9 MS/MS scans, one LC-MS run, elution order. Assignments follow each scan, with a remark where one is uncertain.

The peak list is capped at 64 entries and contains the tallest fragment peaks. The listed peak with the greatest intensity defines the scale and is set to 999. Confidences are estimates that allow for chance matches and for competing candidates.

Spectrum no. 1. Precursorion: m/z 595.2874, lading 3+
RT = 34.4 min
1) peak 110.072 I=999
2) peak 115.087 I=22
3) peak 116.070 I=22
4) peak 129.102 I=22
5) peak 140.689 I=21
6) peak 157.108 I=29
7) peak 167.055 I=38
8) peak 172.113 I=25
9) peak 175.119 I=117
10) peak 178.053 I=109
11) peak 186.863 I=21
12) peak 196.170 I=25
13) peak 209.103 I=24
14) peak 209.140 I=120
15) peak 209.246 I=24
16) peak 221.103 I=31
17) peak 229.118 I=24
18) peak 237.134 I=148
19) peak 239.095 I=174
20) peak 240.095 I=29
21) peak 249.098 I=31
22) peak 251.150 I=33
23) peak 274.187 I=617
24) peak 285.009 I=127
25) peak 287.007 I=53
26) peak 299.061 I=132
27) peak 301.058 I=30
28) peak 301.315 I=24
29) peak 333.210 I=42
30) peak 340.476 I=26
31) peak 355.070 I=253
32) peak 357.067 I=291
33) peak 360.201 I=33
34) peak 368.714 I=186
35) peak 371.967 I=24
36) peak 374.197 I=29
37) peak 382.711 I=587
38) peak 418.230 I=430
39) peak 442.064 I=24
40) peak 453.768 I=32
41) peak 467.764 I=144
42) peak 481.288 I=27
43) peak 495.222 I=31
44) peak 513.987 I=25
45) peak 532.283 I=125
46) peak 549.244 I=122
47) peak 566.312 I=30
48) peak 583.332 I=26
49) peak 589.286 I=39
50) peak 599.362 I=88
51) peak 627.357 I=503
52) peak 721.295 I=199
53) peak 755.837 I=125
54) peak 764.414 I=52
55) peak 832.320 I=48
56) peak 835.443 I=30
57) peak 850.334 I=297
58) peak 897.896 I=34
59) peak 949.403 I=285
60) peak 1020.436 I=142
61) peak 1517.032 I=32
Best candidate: RQLTQHAVEGDC(+57.02)DVR
Posterior probability: 99%
Fragment annotation:
Imm-H 110.072
y2 274.187
b6^2 382.711
b5 627.357
b7^2 418.230
y7 850.334
y8 949.403
y6 721.295
b8^2 467.764
y9 1020.436
b13^2 755.837
b9^2 532.283
y4 549.244
y1 175.119
a5 599.362
b6 764.414
y7-18 832.320
parent-18^3 589.286
y1-18 157.108
b6-17^2 374.197
b4-18 481.288
internal VE 229.118
internal HA 209.103

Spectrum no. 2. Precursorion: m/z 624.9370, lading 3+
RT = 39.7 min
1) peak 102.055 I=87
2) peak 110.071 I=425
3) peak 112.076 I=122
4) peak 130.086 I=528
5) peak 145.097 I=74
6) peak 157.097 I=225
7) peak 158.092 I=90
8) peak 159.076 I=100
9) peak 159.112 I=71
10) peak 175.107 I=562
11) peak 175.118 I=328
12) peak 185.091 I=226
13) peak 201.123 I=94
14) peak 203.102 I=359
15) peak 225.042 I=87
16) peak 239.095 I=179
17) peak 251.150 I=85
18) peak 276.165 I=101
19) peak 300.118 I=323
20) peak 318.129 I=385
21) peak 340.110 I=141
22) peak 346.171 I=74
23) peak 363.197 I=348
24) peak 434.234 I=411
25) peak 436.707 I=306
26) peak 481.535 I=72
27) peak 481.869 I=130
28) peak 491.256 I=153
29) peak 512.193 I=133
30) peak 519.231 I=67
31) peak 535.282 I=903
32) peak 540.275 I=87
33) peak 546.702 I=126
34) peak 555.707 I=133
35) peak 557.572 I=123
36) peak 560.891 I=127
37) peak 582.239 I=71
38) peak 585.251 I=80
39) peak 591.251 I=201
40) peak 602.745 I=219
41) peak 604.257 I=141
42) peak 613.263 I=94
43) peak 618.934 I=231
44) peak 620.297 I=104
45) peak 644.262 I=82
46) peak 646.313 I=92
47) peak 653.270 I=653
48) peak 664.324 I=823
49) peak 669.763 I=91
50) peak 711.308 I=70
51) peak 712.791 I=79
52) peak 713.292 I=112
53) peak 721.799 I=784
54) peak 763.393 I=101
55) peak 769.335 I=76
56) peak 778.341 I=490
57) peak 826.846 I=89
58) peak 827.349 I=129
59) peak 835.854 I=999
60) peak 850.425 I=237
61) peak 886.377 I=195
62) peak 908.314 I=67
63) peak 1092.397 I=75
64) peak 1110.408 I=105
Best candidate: TTDLHTC(+57.02)GDSVETASTR plus a sodium ion in place of a proton (+21.982 Da), site not determined
Posterior probability: 90%
Fragment annotation:
y15^2 835.854
y5 535.282
y6 664.324
y13^2 721.799
y12^2 653.270
a2 175.107
y14^2 778.341
Imm-H 110.071
y4 434.234
b3 318.129
b2 203.102
y3 363.197
y1 175.118
b3-18 300.118
y8 850.425
parent-18^3 618.934
b2-18 185.091
y11^2 602.745
y16^3 591.251
b8 886.377
b10^2 555.707
b9^2 512.193
y15-18^2 iso1 827.349
b10-18^2 546.702
y15^3 557.572
y13-17^2 713.292
b10 1110.408
y7 763.393
y2 276.165
internal AS 159.076
y6-18 646.313
b12^2 669.763
y1-17 158.092
y15-18^2 826.846
Imm-E 102.055
internal LH 251.150
y12-18^2 644.262
y13-18^2 712.791
y14-18^2 769.335
b10-18 1092.397
y3-17 346.171
y14^3 519.231

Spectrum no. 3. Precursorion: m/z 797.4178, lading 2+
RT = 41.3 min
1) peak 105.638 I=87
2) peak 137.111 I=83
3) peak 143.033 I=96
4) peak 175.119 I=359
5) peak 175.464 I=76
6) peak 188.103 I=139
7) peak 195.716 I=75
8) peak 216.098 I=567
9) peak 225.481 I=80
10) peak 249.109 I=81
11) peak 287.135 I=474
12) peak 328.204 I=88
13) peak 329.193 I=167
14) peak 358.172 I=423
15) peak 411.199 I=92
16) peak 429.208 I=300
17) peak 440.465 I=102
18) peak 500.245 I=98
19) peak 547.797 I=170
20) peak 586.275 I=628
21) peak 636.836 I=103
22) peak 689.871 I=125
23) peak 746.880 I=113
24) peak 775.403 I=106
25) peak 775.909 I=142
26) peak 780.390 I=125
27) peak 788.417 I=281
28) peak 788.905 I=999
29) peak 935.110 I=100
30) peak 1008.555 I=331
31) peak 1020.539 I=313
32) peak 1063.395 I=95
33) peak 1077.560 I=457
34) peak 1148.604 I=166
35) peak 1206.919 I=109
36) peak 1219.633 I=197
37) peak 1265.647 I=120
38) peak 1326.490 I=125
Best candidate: NTAAAAGPVVRPC(+57.02)PGR
Posterior probability: 99%
Fragment annotation:
parent-17^2 788.905
y5 586.275
b2 216.098
b3 287.135
y10-17 1077.560
b4 358.172
y1 175.119
b11 1008.555
y9-17 1020.539
b5 429.208
parent-18^2 788.417
y12-17 1219.633
y10^2 547.797
y3 329.193
y11-17 1148.604
a2 188.103
y14^2 689.871
b13 1265.647
b6 500.245
b5-18 411.199

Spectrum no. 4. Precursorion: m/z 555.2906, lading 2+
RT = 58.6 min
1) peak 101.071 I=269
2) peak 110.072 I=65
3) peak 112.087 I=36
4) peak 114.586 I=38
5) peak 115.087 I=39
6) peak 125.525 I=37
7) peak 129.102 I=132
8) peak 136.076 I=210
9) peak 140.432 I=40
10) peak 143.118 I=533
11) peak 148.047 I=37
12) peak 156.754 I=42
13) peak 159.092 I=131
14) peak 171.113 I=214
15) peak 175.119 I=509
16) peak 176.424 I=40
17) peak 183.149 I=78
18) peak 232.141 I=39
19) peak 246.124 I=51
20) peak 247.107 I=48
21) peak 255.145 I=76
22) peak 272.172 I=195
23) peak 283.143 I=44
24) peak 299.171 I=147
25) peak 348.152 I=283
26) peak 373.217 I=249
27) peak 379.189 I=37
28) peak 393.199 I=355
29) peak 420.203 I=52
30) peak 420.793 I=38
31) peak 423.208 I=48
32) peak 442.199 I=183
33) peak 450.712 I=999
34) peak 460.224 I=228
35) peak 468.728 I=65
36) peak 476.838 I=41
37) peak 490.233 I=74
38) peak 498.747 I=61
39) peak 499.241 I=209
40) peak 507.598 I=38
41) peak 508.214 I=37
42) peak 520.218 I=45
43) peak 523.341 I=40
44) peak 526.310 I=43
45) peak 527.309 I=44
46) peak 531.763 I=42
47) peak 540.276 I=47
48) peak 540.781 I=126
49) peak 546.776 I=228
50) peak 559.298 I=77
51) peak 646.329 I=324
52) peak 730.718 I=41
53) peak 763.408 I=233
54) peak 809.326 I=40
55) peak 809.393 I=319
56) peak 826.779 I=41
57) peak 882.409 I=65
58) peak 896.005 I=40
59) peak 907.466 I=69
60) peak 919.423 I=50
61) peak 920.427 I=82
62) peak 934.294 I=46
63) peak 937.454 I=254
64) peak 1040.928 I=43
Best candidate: AVQYSWTPR selected as M+2
Posterior probability: 90%
Fragment annotation:
a2 143.118
y1 175.119
y5 646.329
y6 809.393
Imm-Q 101.071
y7 937.454
y3 373.217
y7-18^2 460.224
b2 171.113
Imm-Y 136.076
y2 272.172
b3 299.171
Imm-W 159.092
y7-17 920.427
y4 559.298
y2-17 255.145
Imm-R-17 112.087

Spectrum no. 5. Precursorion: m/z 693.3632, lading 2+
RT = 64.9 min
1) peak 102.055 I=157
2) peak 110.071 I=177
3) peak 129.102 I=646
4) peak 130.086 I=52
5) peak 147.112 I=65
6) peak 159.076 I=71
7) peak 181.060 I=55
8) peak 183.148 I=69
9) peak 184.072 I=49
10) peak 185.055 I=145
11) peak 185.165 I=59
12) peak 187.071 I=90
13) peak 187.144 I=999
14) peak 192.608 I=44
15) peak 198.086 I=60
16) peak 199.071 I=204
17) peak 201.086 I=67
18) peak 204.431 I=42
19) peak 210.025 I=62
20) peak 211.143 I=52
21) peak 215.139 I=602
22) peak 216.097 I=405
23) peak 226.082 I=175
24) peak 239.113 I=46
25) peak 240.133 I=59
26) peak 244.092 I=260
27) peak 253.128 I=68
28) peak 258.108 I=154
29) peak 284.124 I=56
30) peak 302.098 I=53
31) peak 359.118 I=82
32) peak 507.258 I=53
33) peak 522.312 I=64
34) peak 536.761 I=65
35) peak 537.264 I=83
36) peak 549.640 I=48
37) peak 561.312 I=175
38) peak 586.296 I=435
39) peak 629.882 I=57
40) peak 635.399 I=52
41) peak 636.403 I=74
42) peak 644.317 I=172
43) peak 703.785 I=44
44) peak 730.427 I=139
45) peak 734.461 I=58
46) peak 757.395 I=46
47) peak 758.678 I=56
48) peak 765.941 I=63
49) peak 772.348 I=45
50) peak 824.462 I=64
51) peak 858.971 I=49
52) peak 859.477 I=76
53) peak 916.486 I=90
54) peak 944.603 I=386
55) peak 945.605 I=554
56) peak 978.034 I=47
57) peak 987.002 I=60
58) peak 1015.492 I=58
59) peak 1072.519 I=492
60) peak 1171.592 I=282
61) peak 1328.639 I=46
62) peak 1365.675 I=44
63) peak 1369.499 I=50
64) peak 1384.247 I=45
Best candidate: TLVGGNSIHC(+57.02)TVK
Posterior probability: 99%
Fragment annotation:
a2 187.144
y1-18 129.102
b2 215.139
y10 1072.519
y11^2 586.296
y11 1171.592
Imm-H 110.071
y5 644.317
y10^2 iso1 537.264
y10^2 536.761
y1 147.112
y9 1015.492
y4 507.258
y1-17 130.086
y6 757.395

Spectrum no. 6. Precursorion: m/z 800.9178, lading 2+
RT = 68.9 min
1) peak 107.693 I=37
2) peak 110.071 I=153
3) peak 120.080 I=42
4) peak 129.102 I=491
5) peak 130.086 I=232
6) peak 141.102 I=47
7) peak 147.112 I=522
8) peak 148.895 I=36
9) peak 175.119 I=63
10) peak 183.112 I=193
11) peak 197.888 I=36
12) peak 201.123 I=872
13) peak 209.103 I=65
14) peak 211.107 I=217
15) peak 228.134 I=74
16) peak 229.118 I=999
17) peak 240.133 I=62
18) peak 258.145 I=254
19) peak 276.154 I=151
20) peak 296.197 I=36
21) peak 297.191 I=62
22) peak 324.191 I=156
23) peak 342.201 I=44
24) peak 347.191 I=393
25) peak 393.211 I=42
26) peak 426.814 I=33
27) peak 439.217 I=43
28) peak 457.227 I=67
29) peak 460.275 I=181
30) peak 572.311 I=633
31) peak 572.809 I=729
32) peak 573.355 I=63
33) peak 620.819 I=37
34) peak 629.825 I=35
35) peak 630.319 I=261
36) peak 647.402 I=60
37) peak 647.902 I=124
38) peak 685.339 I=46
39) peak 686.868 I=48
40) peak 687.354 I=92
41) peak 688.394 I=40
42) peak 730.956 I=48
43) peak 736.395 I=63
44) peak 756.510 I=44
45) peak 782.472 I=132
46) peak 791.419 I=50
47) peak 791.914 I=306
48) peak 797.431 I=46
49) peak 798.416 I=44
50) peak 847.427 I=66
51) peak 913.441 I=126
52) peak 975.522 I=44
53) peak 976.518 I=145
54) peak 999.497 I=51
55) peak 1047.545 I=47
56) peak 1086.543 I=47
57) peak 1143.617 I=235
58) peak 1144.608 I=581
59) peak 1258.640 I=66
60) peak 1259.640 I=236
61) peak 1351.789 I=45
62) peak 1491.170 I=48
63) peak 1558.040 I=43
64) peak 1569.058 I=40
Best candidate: EVIDPAKC(+57.02)N(+0.98)LLAEK
Posterior probability: 98%
Fragment annotation:
b2 229.118
a2 201.123
y10^2 572.809
y10 1144.608
y1 147.112
y1-18 129.102
y3 347.191
parent-18^2 791.914
y11^2 630.319
y2-18 258.145
y11 1259.640
y1-17 130.086
b2-18 211.107
y4 460.275
b3-18 324.191
y2 276.154
y8 976.518
b8 913.441
b4 457.227
y13^2 736.395
y5 573.355
internal PAK 297.191
y12^2 686.868
y9 1047.545
b3 342.201
b4-18 439.217
y6 688.394

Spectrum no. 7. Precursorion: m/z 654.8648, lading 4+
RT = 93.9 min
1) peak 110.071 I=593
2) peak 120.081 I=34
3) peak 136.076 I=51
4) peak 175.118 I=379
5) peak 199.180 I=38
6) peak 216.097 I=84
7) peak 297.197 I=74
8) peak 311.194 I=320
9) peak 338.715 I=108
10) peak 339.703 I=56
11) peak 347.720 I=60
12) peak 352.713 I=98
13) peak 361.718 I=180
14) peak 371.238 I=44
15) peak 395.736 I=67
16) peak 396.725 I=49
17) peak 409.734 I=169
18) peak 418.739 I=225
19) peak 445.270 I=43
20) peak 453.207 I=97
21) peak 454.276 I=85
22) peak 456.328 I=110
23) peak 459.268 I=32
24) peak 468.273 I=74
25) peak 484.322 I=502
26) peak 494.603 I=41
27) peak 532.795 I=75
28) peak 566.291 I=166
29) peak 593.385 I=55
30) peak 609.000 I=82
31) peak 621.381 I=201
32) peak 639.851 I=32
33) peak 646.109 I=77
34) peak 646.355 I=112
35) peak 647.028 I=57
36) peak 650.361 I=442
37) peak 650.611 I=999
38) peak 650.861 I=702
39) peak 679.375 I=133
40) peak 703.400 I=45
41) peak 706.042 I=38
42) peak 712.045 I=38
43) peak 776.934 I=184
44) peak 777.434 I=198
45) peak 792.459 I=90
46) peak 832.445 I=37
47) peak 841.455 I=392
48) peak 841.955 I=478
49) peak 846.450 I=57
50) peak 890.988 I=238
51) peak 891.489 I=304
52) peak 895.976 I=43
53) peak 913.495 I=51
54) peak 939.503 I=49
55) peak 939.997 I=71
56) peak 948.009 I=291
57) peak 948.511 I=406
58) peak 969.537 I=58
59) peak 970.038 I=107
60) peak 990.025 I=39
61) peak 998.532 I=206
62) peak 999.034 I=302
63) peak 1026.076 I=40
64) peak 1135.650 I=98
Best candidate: RTLLHTNVEFNRPFVLIIYDR
Posterior probability: 99%
Fragment annotation:
parent-17^4 650.611
parent-17^4 iso1 650.861
Imm-H 110.071
b4 484.322
y13^2 iso1 841.955
parent-18^4 650.361
y15^2 iso1 948.511
y13^2 841.455
y1 175.118
b5^2 311.194
y14^2 iso1 891.489
y16^2 iso1 999.034
y15^2 948.009
y14^2 890.988
b7^2 418.739
y16^2 998.532
b5 621.381
y12^2 iso1 777.434
y12^2 776.934
b6^2 361.718
b7-18^2 409.734
y4 566.291
y5 679.375
a4 456.328
b16^2 iso1 970.038
y9 1135.650
b6-18^2 352.713
y3 453.207
y6 792.459
internal TN 216.097
b15^3 609.000
b9^2 532.795
b8^2 468.273
y15-17^2 iso1 939.997
b16^2 969.537
a5 593.385
Imm-Y 136.076
y15-17^2 939.503
y11^2 703.400
b3 371.238
b12^3 494.603
b17^2 1026.076
y16-17^2 990.025
y13-18^2 832.445
Imm-F 120.081
b8-18^2 459.268

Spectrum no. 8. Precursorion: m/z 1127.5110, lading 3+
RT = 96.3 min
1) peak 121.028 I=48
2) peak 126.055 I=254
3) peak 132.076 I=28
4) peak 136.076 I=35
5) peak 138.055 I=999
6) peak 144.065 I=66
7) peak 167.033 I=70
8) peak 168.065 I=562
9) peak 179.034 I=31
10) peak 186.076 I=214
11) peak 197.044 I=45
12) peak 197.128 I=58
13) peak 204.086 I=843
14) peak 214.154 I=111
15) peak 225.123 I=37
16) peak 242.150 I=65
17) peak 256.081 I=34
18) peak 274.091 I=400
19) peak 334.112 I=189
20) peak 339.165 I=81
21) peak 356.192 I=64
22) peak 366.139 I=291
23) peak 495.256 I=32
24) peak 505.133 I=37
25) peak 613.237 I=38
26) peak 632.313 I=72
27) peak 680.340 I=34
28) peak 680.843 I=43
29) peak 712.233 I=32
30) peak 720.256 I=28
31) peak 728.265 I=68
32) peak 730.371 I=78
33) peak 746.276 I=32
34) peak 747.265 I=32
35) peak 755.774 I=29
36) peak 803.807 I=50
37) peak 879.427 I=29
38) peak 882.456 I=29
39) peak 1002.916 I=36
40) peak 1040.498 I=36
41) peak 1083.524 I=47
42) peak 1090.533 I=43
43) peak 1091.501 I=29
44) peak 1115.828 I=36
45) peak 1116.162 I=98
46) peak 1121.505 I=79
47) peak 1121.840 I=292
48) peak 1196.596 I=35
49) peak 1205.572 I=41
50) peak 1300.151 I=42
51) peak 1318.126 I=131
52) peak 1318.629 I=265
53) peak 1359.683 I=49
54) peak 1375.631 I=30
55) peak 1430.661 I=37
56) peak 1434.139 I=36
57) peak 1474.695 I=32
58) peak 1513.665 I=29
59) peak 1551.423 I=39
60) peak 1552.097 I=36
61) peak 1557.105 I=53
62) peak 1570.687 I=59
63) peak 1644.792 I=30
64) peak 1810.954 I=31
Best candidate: QLNC(+57.02)DDPETEQAALLAVDYINSHIHQGYK, carrying a calcium ion in place of two protons (+37.947 Da) at an undetermined site
Posterior probability: 40%
Fragment annotation:
parent-17^3 1121.840
y23^2 iso1 1318.629
y23^2 1318.126
a2 214.154
b3-17 339.165
parent-18^3 1121.505
y5 632.313
b6-18 728.265
b2 242.150
b3 356.192
y11 1359.683
y9 1083.524
y11^2 iso1 680.843
b5-18 613.237
internal NC(+57.02)DD 505.133
b2-17 225.123
Imm-Y 136.076
y10 1196.596
y11^2 680.340
y4 495.256
b6 746.276
y12 1474.695
y14 1644.792
y24^2 1375.631
y7 882.456

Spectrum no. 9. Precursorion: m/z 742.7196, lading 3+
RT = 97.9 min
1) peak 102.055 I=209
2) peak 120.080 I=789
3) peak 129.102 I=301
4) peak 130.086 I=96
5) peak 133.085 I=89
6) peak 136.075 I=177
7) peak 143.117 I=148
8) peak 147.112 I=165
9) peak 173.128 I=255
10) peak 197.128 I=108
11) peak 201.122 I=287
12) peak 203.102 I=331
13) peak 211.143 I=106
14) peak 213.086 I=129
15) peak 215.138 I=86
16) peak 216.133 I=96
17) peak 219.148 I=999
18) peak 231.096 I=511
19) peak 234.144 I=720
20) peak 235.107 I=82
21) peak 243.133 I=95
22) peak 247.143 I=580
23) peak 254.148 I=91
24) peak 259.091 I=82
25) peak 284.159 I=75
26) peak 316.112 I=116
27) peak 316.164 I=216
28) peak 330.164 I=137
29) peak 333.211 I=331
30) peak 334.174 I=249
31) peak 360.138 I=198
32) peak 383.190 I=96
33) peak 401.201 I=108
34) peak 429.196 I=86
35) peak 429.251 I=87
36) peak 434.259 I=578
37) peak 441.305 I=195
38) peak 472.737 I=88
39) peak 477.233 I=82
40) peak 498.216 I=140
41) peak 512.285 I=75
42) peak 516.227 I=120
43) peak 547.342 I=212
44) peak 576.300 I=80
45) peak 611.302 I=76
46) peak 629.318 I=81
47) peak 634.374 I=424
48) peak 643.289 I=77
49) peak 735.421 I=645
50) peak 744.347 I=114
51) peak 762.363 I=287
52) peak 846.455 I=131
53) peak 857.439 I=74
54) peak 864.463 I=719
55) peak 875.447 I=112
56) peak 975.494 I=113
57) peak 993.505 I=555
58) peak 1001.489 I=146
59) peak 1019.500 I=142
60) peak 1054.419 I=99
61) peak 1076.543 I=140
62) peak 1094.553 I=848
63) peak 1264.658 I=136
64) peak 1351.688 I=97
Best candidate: VFSLEADLSGITEETSLTVSK
Posterior probability: 75%
Fragment annotation:
a2 219.148
y10 1094.553
Imm-F 120.080
y2 234.144
y8 864.463
y7 735.421
b2 247.143
y4 434.259
y9 993.505
internal TE 231.096
y6 634.374
internal TE-28 203.102
y3 333.211
y1-18 129.102
internal SL 201.122
b7 762.363
internal SL-28 173.128
b3 334.174
b3-18 316.164
y5 547.342
Imm-E 102.055
internal TEE 360.138
y1 147.112
b10-18 1001.489
b10 1019.500
y10-18 1076.543
internal SLE 330.164
y12 1264.658
y8-18 846.455
internal TE-18 213.086
internal EAD 316.112
b7-18 744.347
y9-18 975.494
b8 875.447
internal SLEA 401.201
internal IT-18 197.128
y13 1351.688
y1-17 130.086
y2-18 216.133
internal LE 243.133
b4-18 429.251
internal LEAD 429.196
internal IT 215.138
internal FSLE 477.233
internal FS 235.107
internal EE 259.091
b5 576.300
b8-18 857.439

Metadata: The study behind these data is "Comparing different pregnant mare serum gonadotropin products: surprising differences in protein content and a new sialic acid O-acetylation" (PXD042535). Taxon: Equus caballus. 50 µg of each product digested by modified FASP (3K MWCO filter, DTT reduction, iodoacetamide alkylation) with trypsin or GluC for 16 h, C18 ZipTip desalting; LC-MS/MS on Q Exactive. Sample conditions: material: pregnant mare serum gonadotropin product; product: company D. Protease: trypsin. Instrument | Q Exactive.